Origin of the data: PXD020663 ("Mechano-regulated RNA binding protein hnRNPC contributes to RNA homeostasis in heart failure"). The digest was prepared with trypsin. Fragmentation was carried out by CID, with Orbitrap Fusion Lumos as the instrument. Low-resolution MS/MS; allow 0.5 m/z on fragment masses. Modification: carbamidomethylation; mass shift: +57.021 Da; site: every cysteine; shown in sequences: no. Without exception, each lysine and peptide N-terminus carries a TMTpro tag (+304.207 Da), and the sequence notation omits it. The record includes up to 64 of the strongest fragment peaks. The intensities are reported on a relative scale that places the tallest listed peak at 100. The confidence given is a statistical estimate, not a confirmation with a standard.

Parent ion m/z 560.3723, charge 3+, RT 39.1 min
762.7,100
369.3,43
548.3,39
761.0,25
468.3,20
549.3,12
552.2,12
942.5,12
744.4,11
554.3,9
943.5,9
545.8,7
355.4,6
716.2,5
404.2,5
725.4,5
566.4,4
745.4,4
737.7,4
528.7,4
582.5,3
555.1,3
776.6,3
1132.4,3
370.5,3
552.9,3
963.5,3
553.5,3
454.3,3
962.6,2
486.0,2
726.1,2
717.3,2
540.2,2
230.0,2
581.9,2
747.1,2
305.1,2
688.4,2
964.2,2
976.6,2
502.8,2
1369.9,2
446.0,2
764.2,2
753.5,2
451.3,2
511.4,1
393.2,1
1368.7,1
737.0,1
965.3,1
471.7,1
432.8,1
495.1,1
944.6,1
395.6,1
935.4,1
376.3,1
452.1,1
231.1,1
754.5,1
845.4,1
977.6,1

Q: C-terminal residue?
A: Lysine (K).

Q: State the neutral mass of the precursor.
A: The neutral mass is 1678.095 Da, from (m/z − 1.00728) × 3.

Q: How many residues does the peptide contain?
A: A total of 7 residues.

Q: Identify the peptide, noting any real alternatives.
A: KPTPVPK
Confidence: high

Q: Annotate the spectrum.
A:
369.3  b1++
468.3  b3++
548.3  y2
549.3  y2 isotope
554.3  prec-H2O+++
566.4  b5++
737.7  b1
744.4  y4
745.4  y4 isotope
942.5  y6
943.5  y6 isotope

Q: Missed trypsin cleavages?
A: No missed sites.

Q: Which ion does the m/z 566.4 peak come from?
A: The peak at m/z 566.4 comes from b5++, that is, the first 5 residues (KPTPV), charge 2+.

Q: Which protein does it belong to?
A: Titin (TTN, Q8WZ42), residues 11000 to 11006.

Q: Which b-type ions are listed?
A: b1, b3 and b5.